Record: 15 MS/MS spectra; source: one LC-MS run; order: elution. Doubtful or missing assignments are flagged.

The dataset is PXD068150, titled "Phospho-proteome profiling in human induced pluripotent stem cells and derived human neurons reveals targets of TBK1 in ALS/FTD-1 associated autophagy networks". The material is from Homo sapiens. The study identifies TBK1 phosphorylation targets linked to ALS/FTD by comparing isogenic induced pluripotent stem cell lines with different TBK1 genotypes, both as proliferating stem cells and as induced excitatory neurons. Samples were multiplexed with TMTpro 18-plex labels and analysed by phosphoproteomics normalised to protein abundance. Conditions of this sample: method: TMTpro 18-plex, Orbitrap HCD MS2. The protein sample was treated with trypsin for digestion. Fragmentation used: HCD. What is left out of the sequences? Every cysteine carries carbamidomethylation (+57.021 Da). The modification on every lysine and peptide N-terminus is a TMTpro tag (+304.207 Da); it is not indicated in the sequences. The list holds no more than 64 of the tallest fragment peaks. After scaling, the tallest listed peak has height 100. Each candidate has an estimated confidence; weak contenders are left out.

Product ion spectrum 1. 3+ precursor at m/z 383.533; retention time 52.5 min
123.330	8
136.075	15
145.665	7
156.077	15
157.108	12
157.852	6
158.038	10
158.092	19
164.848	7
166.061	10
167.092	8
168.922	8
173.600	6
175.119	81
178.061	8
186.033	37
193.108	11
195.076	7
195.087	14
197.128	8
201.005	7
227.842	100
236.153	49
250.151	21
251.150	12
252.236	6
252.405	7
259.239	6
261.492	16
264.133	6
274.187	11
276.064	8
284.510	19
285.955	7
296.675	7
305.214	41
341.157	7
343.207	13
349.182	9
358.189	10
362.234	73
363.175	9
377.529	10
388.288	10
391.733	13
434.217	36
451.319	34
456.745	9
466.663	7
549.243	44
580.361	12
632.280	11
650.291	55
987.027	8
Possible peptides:
- GHTDCVR	fairly high
Elemental formula: C40[13C]7H78N14[15N]2O15S; Explained intensity: 44%; Observed mass: 1147.577 Da
Fragment matches:
* 157.108 = y1-H2O
* 158.092 = y1-NH3
* 175.119 = y1
* 250.151 = b2++
* 274.187 = y2
* 305.214 = tag ion
* 349.182 = b4-H2O++
* 358.189 = b4++
* 362.234 = b1
* 377.529 = prec-H2O+++
* 434.217 = y3
* 549.243 = y4
* 632.280 = y5-H2O
* 650.291 = y5

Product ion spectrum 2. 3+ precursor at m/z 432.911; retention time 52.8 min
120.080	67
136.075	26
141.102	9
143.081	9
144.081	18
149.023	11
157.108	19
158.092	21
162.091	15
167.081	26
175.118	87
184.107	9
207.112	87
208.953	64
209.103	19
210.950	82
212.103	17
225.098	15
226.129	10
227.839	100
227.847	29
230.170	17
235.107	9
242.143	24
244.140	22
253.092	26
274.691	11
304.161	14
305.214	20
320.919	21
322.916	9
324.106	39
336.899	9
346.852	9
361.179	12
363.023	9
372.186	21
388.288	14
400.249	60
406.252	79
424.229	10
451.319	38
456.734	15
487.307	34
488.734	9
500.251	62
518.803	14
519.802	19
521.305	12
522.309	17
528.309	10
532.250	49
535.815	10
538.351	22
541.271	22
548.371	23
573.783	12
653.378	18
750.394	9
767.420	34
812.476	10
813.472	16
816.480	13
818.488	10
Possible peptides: not identified
Observed mass: 1295.711 Da

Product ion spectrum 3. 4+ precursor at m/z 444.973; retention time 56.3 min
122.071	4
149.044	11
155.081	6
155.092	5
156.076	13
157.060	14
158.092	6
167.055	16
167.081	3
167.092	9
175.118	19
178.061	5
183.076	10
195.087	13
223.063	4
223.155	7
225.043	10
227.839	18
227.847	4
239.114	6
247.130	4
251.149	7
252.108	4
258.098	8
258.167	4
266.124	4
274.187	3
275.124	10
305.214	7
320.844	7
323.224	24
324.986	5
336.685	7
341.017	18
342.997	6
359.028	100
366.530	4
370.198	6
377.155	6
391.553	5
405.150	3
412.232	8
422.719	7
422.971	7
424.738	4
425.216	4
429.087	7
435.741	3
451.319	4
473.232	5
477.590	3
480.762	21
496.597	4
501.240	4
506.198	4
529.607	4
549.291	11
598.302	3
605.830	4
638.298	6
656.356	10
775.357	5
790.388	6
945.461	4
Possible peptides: none found
Observed mass: 1775.863 Da

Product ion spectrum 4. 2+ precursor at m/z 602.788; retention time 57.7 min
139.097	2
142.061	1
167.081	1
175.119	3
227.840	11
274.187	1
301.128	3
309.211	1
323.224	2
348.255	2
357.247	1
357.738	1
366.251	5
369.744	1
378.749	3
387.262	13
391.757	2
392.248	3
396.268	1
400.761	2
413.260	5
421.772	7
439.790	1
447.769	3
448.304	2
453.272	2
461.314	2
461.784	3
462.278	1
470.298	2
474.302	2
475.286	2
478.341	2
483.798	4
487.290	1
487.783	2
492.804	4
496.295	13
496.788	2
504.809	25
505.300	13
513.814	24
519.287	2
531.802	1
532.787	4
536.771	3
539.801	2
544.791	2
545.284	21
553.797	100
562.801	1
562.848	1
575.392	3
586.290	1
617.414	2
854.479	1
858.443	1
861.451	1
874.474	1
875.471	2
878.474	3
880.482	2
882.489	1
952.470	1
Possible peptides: not identified
Observed mass: 1203.561 Da

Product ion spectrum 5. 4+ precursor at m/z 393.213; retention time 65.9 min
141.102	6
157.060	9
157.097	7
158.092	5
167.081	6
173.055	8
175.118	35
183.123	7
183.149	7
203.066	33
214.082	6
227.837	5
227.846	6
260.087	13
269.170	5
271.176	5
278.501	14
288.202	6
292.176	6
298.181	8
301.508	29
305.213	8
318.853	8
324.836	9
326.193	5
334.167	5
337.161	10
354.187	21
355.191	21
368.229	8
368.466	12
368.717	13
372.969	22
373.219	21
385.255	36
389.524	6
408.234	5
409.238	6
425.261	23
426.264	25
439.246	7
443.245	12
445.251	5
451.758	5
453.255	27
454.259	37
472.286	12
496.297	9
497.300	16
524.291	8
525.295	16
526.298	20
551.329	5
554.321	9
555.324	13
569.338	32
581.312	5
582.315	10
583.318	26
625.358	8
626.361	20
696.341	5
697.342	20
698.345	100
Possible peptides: not identified
Observed mass: 1568.823 Da

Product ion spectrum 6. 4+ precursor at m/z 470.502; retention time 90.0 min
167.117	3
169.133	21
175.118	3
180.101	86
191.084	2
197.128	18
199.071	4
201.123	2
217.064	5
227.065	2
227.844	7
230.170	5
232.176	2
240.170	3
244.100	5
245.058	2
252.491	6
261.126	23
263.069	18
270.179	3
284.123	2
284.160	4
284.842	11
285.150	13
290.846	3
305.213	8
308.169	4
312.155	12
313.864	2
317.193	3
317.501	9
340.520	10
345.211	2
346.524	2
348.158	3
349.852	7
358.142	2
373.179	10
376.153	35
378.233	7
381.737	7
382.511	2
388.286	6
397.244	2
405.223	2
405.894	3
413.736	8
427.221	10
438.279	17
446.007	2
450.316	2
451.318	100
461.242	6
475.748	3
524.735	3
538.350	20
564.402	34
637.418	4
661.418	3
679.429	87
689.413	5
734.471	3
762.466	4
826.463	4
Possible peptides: no reliable match
Observed mass: 1877.979 Da

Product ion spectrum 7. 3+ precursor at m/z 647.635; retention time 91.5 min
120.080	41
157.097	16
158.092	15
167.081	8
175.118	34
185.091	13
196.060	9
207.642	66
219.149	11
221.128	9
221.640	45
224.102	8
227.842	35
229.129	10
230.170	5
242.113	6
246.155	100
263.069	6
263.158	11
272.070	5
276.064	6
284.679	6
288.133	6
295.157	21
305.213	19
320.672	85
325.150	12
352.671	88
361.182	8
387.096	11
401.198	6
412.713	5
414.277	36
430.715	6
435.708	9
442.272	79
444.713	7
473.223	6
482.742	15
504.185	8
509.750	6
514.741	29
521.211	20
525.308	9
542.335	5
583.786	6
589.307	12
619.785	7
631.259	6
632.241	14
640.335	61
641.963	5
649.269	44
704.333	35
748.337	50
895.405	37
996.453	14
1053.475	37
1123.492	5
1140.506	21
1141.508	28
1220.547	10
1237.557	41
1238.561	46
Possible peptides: no peptide assigned
Observed mass: 1939.883 Da

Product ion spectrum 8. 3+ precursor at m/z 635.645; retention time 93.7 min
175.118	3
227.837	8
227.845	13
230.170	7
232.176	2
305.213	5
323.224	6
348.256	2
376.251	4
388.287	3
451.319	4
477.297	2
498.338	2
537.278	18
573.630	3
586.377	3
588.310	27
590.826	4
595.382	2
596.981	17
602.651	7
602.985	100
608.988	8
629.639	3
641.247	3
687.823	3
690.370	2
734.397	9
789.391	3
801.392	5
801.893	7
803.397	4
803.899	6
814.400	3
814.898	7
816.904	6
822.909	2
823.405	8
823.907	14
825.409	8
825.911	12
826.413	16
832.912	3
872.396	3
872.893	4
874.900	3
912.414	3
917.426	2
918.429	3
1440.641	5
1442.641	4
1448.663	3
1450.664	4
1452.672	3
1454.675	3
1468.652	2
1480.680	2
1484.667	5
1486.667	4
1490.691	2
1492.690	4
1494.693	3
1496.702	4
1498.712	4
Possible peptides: not identified
Observed mass: 1903.913 Da

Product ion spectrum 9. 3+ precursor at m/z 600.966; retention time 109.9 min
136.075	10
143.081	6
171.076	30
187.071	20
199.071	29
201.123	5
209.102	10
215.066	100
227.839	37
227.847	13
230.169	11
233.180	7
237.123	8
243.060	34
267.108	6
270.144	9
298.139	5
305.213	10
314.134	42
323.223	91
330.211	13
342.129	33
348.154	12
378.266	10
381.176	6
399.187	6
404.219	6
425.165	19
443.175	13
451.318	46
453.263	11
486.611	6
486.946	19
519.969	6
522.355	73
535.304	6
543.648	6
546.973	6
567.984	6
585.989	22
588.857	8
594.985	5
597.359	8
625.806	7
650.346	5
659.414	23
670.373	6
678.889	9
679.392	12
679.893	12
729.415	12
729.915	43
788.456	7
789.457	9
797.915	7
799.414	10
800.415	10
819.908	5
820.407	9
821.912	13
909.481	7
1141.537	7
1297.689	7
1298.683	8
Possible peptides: no reliable match
Observed mass: 1799.876 Da

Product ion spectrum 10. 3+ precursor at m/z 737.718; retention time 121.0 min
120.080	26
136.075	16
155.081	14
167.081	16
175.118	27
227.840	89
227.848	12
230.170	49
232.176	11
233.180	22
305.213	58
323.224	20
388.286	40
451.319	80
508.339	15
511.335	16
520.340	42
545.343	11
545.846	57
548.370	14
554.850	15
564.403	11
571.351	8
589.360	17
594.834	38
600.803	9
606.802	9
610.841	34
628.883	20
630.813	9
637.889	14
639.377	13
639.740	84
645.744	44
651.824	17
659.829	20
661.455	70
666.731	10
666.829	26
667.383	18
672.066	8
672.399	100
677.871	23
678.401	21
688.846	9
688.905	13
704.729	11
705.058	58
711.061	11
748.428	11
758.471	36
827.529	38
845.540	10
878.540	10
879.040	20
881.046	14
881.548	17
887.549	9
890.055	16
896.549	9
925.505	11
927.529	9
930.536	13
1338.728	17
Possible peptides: no peptide assigned
Observed mass: 2210.132 Da

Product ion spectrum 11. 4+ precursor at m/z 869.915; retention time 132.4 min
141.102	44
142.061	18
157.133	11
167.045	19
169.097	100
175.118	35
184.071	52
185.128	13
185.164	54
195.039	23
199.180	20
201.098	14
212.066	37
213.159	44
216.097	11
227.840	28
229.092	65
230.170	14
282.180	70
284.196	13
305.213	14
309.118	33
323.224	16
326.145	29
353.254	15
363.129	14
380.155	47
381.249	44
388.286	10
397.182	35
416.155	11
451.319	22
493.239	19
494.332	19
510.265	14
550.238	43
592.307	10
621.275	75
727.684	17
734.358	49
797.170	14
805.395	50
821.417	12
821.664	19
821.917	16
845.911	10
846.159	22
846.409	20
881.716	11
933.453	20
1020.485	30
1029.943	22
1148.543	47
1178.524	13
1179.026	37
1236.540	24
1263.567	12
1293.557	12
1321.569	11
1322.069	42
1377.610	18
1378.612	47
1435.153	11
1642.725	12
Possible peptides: unidentified
Observed mass: 3475.631 Da

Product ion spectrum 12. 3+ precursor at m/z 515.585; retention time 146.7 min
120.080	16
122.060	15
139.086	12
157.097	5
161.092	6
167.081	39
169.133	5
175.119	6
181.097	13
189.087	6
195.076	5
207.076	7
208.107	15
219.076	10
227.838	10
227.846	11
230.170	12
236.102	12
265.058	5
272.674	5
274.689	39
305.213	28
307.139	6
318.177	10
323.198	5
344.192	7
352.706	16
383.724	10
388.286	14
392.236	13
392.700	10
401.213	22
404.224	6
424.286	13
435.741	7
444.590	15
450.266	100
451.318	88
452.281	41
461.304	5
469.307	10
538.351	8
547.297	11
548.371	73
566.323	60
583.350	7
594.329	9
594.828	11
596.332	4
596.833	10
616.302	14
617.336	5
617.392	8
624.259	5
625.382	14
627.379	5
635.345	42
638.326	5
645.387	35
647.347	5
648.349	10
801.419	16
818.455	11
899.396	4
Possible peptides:
- FNS[Phospho]PS[Phospho]PK	fairly high
Elemental formula: C51[13C]14H105N11[15N]4O23P2; Explained intensity: 39%; Source protein: Protein TALPID3 (KIAA0586, Q9BVV6); Observed mass: 1543.733 Da
Fragment matches:
* 120.080 = immonium F
* 274.689 = y2++
* 305.213 = tag ion
* 424.286 = a1
* 451.318 = y1
* 452.281 = b1
* 548.371 = y2
* 566.323 = b2
* 617.392 = y3-H3PO4
* 635.345 = b3-H3PO4
* 899.396 = b5-H3PO4

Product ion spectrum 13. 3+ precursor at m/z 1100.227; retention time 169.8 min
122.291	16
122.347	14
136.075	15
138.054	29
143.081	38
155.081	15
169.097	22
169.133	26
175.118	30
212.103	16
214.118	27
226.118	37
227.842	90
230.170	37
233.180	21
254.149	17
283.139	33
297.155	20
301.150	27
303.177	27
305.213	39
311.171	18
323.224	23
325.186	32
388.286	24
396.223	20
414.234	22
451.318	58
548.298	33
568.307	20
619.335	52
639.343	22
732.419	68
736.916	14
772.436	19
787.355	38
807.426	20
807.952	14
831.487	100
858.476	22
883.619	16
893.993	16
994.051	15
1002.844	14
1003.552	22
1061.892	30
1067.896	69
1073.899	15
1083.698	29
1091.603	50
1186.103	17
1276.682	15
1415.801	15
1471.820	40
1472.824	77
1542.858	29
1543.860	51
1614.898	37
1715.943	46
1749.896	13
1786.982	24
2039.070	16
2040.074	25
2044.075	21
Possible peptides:
- NEALVPVNS[Phospho]SLQEAWGKPEEEQR	low
- NEALVPVNSS[Phospho]LQEAWGKPEEEQR	low
The doubt is over which residue is modified.
Source protein: FYVE and coiled-coil domain-containing protein 1 (FYCO1, Q9BQS8); Observed mass: 3297.659 Da
Fragment matches under the best match:
* 175.118 = y1
* 303.177 = y2
* 305.213 = tag ion
* 548.298 = b2
* 619.335 = b3
* 732.419 = b4
* 787.355 = y6
* 831.487 = b5
* 1276.682 = y8

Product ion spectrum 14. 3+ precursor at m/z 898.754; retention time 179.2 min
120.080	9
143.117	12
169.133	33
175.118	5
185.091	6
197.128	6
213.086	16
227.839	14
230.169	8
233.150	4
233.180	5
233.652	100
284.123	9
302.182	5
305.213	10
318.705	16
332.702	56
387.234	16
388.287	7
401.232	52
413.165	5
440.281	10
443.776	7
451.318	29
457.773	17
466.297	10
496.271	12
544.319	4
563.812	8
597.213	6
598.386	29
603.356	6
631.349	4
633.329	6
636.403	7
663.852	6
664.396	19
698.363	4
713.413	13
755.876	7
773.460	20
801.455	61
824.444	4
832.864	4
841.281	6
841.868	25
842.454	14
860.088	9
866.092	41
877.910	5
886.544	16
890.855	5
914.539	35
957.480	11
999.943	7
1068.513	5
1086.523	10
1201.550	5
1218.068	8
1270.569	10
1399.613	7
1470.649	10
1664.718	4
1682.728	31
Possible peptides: not identified
Observed mass: 2693.240 Da

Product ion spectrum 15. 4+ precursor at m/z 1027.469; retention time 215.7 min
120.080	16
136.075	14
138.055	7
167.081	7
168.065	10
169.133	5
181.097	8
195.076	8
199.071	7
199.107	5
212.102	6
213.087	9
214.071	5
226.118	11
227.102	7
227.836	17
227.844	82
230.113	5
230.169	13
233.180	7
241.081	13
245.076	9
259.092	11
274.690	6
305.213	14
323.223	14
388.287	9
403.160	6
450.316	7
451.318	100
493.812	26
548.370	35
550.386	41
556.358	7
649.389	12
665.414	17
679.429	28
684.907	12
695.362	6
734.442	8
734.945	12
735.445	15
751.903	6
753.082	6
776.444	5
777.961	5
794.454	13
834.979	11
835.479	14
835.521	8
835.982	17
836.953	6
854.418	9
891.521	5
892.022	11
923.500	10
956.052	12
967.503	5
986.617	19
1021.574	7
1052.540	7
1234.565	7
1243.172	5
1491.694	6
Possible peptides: no reliable match
Observed mass: 4105.847 Da